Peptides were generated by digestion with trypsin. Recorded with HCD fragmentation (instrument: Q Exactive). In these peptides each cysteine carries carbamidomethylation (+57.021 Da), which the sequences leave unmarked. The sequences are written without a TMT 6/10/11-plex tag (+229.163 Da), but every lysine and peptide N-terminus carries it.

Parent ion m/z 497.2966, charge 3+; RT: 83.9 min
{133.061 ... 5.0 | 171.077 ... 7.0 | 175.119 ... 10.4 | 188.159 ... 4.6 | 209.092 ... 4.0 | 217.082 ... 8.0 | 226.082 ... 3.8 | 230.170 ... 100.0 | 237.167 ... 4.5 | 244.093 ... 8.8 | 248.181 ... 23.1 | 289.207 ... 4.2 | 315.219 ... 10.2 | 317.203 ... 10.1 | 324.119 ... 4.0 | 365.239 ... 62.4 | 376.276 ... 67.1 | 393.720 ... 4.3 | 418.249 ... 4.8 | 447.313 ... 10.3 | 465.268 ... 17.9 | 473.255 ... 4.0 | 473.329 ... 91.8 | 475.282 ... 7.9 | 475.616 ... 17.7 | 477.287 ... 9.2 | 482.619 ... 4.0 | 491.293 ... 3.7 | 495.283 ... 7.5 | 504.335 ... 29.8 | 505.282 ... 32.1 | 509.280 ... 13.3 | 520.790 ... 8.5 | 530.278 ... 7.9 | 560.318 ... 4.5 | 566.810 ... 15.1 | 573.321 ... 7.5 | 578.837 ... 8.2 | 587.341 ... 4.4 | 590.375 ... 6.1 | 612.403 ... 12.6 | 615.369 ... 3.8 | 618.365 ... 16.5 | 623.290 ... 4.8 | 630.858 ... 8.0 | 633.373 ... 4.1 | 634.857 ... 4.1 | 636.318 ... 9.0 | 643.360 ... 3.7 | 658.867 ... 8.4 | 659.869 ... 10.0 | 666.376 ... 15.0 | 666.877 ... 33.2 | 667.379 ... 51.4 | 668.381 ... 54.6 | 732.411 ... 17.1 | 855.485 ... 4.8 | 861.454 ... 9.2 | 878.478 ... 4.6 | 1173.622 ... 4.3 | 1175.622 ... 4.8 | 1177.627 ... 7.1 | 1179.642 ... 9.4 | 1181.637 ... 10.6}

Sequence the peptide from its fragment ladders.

The precursor is at m/z 497.2966, its charge is 3+, and its neutral mass is 1488.868 Da.

b ladder from the N-terminus, baseline proton = 1.007:
b1 317.203: +316.196 = S with the terminal +229.16
b2 418.249: +101.046 = T
b3 505.282: +87.033 = S
b4 618.365: +113.083 = L/I
b5 732.411: +114.046 = N
b6 861.454: +129.043 = E
Beyond the last b ion, up to the whole peptide (MH+, less water): 610.41 = residues left unassigned

From these steps alone: STSLNE(610.41 Da). I and L are not distinguished.

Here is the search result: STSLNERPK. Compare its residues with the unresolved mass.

The gap of 610.41 is RPK[TMT6plex], calculated 610.412.
Whole peptide: calculated 1488.867 Da, measured 1488.868.

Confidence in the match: 99%
Marked peaks: cleaved tag at 230.170, y2++ at 237.167, a1+ at 289.207, y3++ at 315.219, b1+ at 317.203, y1+ at 376.276, b2+ at 418.249, y2+ at 473.329, a3+ at 477.287, precursor-H2O+++ at 491.293, b3+ at 505.282, b7++ at 509.280, y8-NH3++ at 578.837, y8++ at 587.341, a4+ at 590.375, y3-NH3+ at 612.403, b4+ at 618.365, b5+ at 732.411, y5-NH3+ at 855.485, b6+ at 861.454